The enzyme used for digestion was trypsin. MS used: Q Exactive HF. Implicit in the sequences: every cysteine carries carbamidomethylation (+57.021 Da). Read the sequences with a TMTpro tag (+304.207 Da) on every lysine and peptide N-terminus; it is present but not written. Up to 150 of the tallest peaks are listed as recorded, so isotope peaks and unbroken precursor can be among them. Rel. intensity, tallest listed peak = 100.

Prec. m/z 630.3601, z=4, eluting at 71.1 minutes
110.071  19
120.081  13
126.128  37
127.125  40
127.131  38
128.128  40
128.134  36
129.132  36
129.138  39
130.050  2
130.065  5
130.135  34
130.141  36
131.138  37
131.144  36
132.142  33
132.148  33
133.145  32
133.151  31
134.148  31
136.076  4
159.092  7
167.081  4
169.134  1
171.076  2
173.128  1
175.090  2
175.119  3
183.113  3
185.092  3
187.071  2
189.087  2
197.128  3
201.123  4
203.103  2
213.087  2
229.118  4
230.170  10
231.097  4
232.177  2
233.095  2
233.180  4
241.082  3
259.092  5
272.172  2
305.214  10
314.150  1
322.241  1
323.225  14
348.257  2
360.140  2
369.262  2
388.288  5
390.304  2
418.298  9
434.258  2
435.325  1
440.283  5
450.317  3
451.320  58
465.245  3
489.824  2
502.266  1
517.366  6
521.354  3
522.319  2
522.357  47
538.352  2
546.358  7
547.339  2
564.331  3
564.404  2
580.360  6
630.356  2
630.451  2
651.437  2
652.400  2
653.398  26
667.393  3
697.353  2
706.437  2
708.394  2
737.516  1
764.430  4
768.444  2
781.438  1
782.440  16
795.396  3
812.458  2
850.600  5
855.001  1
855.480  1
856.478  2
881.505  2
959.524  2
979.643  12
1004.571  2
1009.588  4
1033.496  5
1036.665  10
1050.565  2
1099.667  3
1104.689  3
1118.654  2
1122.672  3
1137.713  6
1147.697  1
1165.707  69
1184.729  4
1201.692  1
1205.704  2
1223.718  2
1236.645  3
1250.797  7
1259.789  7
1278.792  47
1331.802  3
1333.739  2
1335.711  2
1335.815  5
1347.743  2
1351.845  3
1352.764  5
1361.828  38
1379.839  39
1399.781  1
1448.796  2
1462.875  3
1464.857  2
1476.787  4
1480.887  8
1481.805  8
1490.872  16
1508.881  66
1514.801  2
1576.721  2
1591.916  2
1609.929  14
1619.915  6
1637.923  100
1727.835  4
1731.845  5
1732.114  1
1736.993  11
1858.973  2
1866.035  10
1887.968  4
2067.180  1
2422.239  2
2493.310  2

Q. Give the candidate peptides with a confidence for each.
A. KLEGELTEEVEMAK
Conf.: very high

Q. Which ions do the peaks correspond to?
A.
1637.923: b9
1165.707: b5
1508.881: b8
451.320: y1
1278.792: b6
522.357: y2
128.128: reporter ion
127.125: reporter ion
1379.839: b7
129.138: reporter ion
127.131: reporter ion
1361.828: b7-H2O
131.138: reporter ion
126.128: reporter ion
128.134: reporter ion
130.141: reporter ion
129.132: reporter ion
131.144: reporter ion
130.135: reporter ion
132.142: reporter ion
132.148: reporter ion
133.145: reporter ion
133.151: reporter ion
134.148: reporter ion
653.398: y3
782.440: y4
1490.872: b8-H2O
1609.929: a9
979.643: b3
1736.993: b10
305.214: whole tag
1866.035: b11
1036.665: b4
1480.887: a8
1250.797: a6
1619.915: b9-H2O
1137.713: a5
850.600: b2
259.092: int. EE
201.123: int. EV-CO
229.118: int. EV
764.430: y4-H2O
231.097: int. TE
1351.845: a7
241.082: int. EE-H2O
360.140: int. TEE
213.087: int. TE-H2O
881.505: y5
369.262: b1^2
1335.711: y9-H2O
203.103: int. TE-CO
187.071: int. EG
1147.697: b5-H2O
737.516: b1